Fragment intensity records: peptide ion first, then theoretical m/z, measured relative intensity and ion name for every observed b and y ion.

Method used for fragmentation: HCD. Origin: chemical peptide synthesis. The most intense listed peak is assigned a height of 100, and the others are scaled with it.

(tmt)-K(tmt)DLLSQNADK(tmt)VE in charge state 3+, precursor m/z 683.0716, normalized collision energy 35
351.731,100.00(b2²⁺) 408.273,53.32(b3²⁺)
604.387,53.32(y3) 722.414,53.32(b9²⁺)
464.815,39.99(b4²⁺) 572.361,39.99(b6²⁺)
508.331,33.33(b5²⁺) 629.382,33.33(b7²⁺)
719.414,26.66(y4) 904.494,26.66(y6)
790.451,20.00(y5) 1119.584,20.00(y8)
664.901,13.33(b8²⁺) 702.455,6.67(b2)
815.539,6.67(b3) 1032.552,6.67(y7)

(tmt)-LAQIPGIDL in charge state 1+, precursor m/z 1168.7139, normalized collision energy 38
542.350,100.00(b3) 414.291,36.01(b2)
343.254,20.00(b1) 655.434,16.00(b4)
514.287,5.00(y5) 247.129,2.00(y2)
809.508,2.00(b6)

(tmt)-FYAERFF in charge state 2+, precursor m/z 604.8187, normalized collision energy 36
611.339,100.00(b3) 740.382,87.99(b4)
540.302,72.02(b2) 448.745,64.01(b5²⁺)
832.399,54.00(y6) 377.239,49.00(b1)
469.256,36.01(y3) 166.086,33.01(y1)
313.155,24.00(y2) 669.336,21.00(y5)
598.298,8.00(y4) 522.279,7.00(b6²⁺)

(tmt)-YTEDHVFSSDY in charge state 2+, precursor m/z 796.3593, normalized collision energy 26
438.208,100.00(b5²⁺) 705.822,77.98(b10²⁺)
487.743,68.02(b6²⁺) 875.410,52.98(b5)
561.277,47.00(b7²⁺) 974.478,46.00(b6)
738.351,41.99(b4) 604.793,26.00(b8²⁺)
618.241,15.00(y5) 1121.547,8.00(b7)
623.324,6.00(b3) 297.108,5.00(y2)
384.140,5.00(y3) 648.309,5.00(b9²⁺)
182.081,4.00(y1) 471.172,4.00(y4)
854.368,4.00(y7) 717.309,3.00(y6)
393.234,2.00(b1) 969.395,1.00(y8)
1199.485,1.00(y10) 1208.578,1.00(b8)

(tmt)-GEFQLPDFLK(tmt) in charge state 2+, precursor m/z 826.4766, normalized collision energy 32
848.508,100.00(y5) 804.445,75.98(b5)
691.361,60.01(b4) 636.428,58.01(y3)
1016.525,45.00(b7) 376.276,34.01(y1)
416.234,22.00(b2) 961.592,22.00(y6)
563.303,17.00(b3) 1236.719,13.00(y8)
1276.677,12.00(b9) 489.360,11.00(y2)
1163.593,10.00(b8) 1089.651,8.00(y7)
287.192,5.00(b1) 751.455,4.00(y4)
901.498,2.00(b6) 1365.762,2.00(y9)

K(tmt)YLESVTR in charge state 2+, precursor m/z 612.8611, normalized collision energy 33
175.119,100.00(y1) 462.267,89.01(y4)
763.455,79.98(b4) 850.487,43.99(b5)
634.413,32.01(b3) 521.328,30.00(b2)
949.556,30.00(b6) 1050.603,23.00(b7)
425.747,18.01(b5²⁺) 382.231,17.00(b4²⁺)
276.167,10.00(y2) 525.805,9.00(b7²⁺)

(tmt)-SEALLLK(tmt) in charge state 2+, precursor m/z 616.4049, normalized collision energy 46
517.282,100.00(b3) 446.245,75.00(b2)
630.366,70.02(b4) 376.276,36.01(y1)
317.202,24.00(b1) 743.450,24.00(b5)
489.360,23.00(y2) 602.444,10.00(y3)
786.565,4.00(y5) 856.534,3.00(b6)
715.528,2.00(y4)

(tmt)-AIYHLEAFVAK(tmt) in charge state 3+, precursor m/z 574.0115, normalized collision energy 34
357.710,100.00(b4²⁺) 514.292,96.00(b7²⁺)
478.774,85.99(b6²⁺) 447.313,68.99(y2)
577.355,48.00(b3) 546.381,38.99(y3)
414.252,28.00(b5²⁺) 693.450,25.00(y4)
376.276,23.00(y1) 764.487,21.00(y5)
714.414,18.99(b4) 587.827,16.00(b8²⁺)
893.529,15.00(y6) 637.361,4.00(b9²⁺)
1006.613,3.00(y7) 301.207,2.00(b1)
827.498,1.00(b5) 1027.577,1.00(b7)

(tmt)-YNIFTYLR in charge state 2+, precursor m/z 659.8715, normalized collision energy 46
507.276,100.00(b2) 175.119,75.00(y1)
620.361,60.99(b3) 393.234,31.01(b1)
767.429,30.00(b4) 288.203,9.00(y2)
868.477,9.00(b5) 451.266,7.00(y3)
699.382,7.00(y5) 552.314,5.00(y4)
812.466,4.00(y6) 926.509,4.00(y7)

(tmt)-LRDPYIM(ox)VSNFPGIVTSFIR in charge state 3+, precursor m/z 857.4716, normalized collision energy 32
989.578,100.00(y9) 717.884,36.01(b10²⁺)
791.418,36.01(b11²⁺) 495.293,24.00(y9²⁺)
567.813,20.00(b7²⁺) 307.695,16.00(b3²⁺)
617.347,16.00(b8²⁺) 660.863,16.00(b9²⁺)
722.420,16.00(y6) 1136.646,16.00(y10)
1337.721,16.00(y12) 614.382,12.00(b3)
623.351,12.00(y5) 792.416,12.00(y14²⁺)
892.525,12.00(y8) 1250.689,12.00(y11)
175.119,8.00(y1) 494.295,8.00(b6²⁺)
568.827,8.00(y10²⁺) 987.582,8.00(b6)
1436.790,8.00(y13) 522.303,4.00(y4)
835.504,4.00(y7) 868.456,4.00(b13²⁺)
924.998,4.00(b14²⁺)

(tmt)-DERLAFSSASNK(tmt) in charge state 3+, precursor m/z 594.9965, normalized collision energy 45
345.197,100.00(b1) 577.351,70.85(y3)
376.276,62.50(y1) 315.674,54.15(b3²⁺)
474.240,43.07(b2) 490.319,40.28(y2)
648.388,31.93(y4) 735.420,27.78(y5)
822.452,27.78(y6) 630.341,16.66(b3)
719.896,16.66(y11²⁺) 407.735,15.28(b5²⁺)
568.301,15.28(b8²⁺) 969.520,11.11(y7)
524.785,9.72(b7²⁺) 372.216,8.33(b4²⁺)
704.357,8.33(b11²⁺) 481.269,6.95(b6²⁺)
603.819,6.95(b9²⁺) 647.335,6.95(b10²⁺)
1040.557,6.95(y8) 1135.594,6.95(b8)
1153.641,6.95(y9) 743.425,5.55(b4)
961.530,4.17(b6) 1048.562,2.78(b7)
1206.632,2.78(b9) 1293.664,2.78(b10)
1407.707,2.78(b11)

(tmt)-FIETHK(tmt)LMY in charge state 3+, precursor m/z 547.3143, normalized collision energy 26
619.365,100.00(b3) 607.869,85.04(b6²⁺)
511.289,70.02(y6²⁺) 429.240,65.02(b5²⁺)
720.413,60.01(b4) 783.464,60.01(y4)
664.411,40.02(b7²⁺) 460.765,25.00(y5²⁺)
182.081,15.00(y1) 313.122,15.00(y2)
490.323,15.00(b2) 920.523,15.00(y5)
426.206,10.00(y3) 729.931,10.00(b8²⁺)

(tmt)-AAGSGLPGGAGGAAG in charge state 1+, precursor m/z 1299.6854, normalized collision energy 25
686.403,100.00(b6) 614.289,70.02(y9)
968.536,16.00(b10) 1224.653,16.00(b14)
1153.616,14.00(b13) 573.319,12.00(b5)
897.499,8.00(b9) 516.298,7.00(b4)
840.478,7.00(b8) 1025.558,6.00(b11)
1082.579,6.00(b12) 372.244,5.00(b2)
999.485,5.00(y14) 301.207,4.00(b1)
928.448,4.00(y13) 429.266,3.00(b3)
727.373,3.00(y10) 783.456,3.00(b7)
784.395,2.00(y11) 871.427,1.00(y12)

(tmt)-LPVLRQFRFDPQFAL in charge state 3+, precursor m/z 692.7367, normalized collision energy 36
751.446,100.00(b10²⁺) 575.319,26.10(y5)
343.254,21.74(b1) 404.784,7.25(b5²⁺)
867.478,7.25(y14²⁺) 203.139,5.80(y2)
539.375,5.80(b3) 132.102,4.35(y1)
620.398,4.35(b8²⁺) 350.207,2.90(y3)
652.460,2.90(b4) 693.932,2.90(b9²⁺)
799.972,2.90(b11²⁺) 864.001,2.90(b12²⁺)
468.813,1.45(b6²⁺)